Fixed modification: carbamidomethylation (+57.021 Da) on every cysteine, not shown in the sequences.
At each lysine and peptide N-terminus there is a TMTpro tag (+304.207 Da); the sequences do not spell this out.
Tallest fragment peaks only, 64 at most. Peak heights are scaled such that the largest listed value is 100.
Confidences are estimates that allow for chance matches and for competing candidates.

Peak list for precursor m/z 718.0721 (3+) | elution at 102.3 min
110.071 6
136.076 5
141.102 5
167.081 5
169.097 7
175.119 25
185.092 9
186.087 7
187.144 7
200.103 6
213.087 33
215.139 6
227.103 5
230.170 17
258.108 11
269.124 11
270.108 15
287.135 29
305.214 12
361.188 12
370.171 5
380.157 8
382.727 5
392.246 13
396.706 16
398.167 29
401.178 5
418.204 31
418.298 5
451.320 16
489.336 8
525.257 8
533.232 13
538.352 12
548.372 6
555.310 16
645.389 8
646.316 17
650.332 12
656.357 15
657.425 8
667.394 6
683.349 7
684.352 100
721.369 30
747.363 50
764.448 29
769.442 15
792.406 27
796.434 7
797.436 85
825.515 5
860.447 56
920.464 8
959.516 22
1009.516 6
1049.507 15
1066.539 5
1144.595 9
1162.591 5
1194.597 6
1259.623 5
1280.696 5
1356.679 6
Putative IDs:
1) TEDAAQELLLPESK (confident, 99%)
PTMs: only the fixed ones
Theoretical neutral mass: 2151.1920 Da
Bond coverage: 10 of 13
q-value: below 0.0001
Source protein: E3 ubiquitin-protein ligase RNF213 (RNF213, Q63HN8)
Species: Homo sapiens
Ions assigned: {"305.214": "tag ion", "382.727": "y4^2", "451.320": "y1", "538.352": "y2", "650.332": "b3", "667.394": "y3", "721.369": "b4", "764.448": "y4", "792.406": "b5", "920.464": "b6", "1049.507": "b7", "1162.591": "b8"}

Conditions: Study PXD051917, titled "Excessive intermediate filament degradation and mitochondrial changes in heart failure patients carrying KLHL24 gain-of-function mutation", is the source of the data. Sample from Homo sapiens. The digesting enzyme was trypsin. Instrument: Orbitrap Exploris 480, HCD.